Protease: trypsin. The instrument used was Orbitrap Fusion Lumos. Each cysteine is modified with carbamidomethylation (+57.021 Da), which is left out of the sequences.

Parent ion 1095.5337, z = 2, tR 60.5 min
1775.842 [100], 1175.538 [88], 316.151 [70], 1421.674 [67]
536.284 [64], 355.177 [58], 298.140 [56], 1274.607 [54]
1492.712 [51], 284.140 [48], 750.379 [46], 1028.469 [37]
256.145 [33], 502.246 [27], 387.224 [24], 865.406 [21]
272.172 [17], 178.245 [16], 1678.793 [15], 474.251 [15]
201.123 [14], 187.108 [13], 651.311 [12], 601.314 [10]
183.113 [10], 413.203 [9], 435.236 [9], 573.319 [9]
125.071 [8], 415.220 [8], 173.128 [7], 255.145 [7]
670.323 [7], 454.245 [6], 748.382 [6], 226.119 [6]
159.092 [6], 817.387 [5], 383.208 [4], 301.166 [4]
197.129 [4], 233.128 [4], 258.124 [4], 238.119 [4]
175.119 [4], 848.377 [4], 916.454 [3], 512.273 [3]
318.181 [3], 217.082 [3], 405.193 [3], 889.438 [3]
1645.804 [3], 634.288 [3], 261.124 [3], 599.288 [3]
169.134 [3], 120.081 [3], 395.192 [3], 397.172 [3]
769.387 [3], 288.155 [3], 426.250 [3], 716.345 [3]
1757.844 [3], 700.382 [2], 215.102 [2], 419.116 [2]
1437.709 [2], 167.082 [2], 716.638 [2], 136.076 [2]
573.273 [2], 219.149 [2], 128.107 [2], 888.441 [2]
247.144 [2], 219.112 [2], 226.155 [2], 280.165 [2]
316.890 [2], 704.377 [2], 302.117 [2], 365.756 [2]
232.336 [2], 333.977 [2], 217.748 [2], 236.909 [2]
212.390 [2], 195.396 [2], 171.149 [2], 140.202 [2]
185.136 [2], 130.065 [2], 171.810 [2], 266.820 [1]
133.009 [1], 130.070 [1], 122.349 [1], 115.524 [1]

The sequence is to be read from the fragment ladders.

Precursor m/z = 1095.5337, charge = 2+, neutral mass = 2189.053 Da.

y ions read from the C-terminal end; the starting point is water plus a proton (19.018):
y1 175.119: +156.101 = R
y2 272.172: +97.053 = P
y3 435.236: +163.064 = Y
y4 536.284: +101.048 = T
y5 651.311: +115.027 = D
y6 750.379: +99.068 = V
y7 865.406: +115.027 = D
y8 1028.469: +163.063 = Y
y9 1175.538: +147.069 = F
y10 1274.607: +99.069 = V
y11 1421.674: +147.067 = F
y12 1492.712: +71.038 = A
y13 1678.793: +186.081 = W
y14 1775.842: +97.049 = P
Gap between the last y ion and the whole peptide (MH+): 414.22 = a gap of unknown composition

b ions read from the N-terminal end; the starting point is a proton (1.007):
b2 201.123: +200.116 = a gap that could be L/I + S, or T + V
b3 316.151: +115.028 = D
b4 415.220: +99.069 = V
b5 512.273: +97.053 = P
b7 769.387: +257.114 = a gap that could be A + W, or E + Q
b8 916.454: +147.067 = F

That gives {200.116}DVPWAFVFYDVDTYPR; these steps do not settle the rest.

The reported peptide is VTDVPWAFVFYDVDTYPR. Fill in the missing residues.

VT weighs 200.116, for the gap of 200.116.
The whole peptide comes to 2189.047 Da, against 2189.053 measured.

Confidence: confident, 99%
Peaks accounted for: 120.08 [imm. F], 136.08 [imm. Y], 159.09 [imm. W], 169.13 [internal VP-CO], 173.13 [a2], 175.12 [y1], 183.11 [b2-H2O], 187.11 [internal DV-CO], 197.13 [internal VP], 201.12 [b2], 215.10 [internal DV], 217.08 [internal TD], 219.11 [internal AF], 219.15 [internal FV-CO], 233.13 [internal YP-CO], 247.14 [internal FV], 255.15 [y2-NH3], 256.15 [internal PW-CO], 258.12 [internal WA], 261.12 [internal YP], 272.17 [y2], 284.14 [internal PW], 288.16 [a3], 298.14 [b3-H2O], 316.15 [b3], 318.18 [internal AFV], 355.18 [internal PWA], 383.21 [internal VPW], 387.22 [a4], 405.19 [internal WAF], 413.20 [internal TDVP], 415.22 [b4], 435.24 [y3], 454.25 [internal VPWA], 502.25 [internal PWAF], 512.27 [b5], 536.28 [y4], 601.31 [internal PWAFV], 634.29 [y5-NH3], 651.31 [y5], 748.38 [internal PWAFVF], 750.38 [y6], 769.39 [b7], 848.38 [y7-NH3], 865.41 [y7], 916.45 [b8], 1028.47 [y8], 1175.54 [y9], 1274.61 [y10], 1421.67 [y11], 1492.71 [y12], 1678.79 [y13], 1757.84 [y14-H2O], 1775.84 [y14]